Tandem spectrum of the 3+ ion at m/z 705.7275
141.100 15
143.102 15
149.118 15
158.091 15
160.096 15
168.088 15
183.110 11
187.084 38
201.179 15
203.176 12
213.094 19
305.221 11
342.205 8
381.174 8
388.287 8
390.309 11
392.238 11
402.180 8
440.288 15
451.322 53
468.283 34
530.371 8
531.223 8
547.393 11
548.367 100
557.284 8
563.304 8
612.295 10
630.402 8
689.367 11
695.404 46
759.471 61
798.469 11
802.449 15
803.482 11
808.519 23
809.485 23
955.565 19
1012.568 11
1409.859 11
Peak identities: 440.288: a1; 451.322: y1; 468.283: b1; 548.367: y2; 695.404: b3; 759.471: y4; 955.565: b5; 1012.568: b6
Match: (itraq8)-YLNIFGESQPNPK(itraq8)
ID confidence: 0.99
Modifications: an iTRAQ 8-plex tag on the N-terminus and an iTRAQ 8-plex tag on K13 | Molecular formula: C83[13C]14H151N23[15N]2O27 | Mass error: -0.7 ppm | Intensity explained: 45% | Bonds covered: 7 of 12 | From protein: Electrogenic aspartate/glutamate antiporter SLC25A13, mitochondrial (SLC25A13, Q9UJS0) | Position in protein: 44-56 | Species: Homo sapiens | Precursor neutral mass: 2114.161 Da | Order not shown by the fragments: L2-N3, I4-F5, E7-Q9, P10-N11

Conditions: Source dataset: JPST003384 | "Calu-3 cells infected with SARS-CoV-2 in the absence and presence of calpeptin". The sample derives from Homo sapiens. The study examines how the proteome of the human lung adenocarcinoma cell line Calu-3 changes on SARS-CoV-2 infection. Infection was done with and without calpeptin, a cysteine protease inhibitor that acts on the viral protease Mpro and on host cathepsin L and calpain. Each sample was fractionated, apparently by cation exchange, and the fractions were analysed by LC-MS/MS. Proteolysis was carried out with trypsin. Measured on TripleTOF 5600.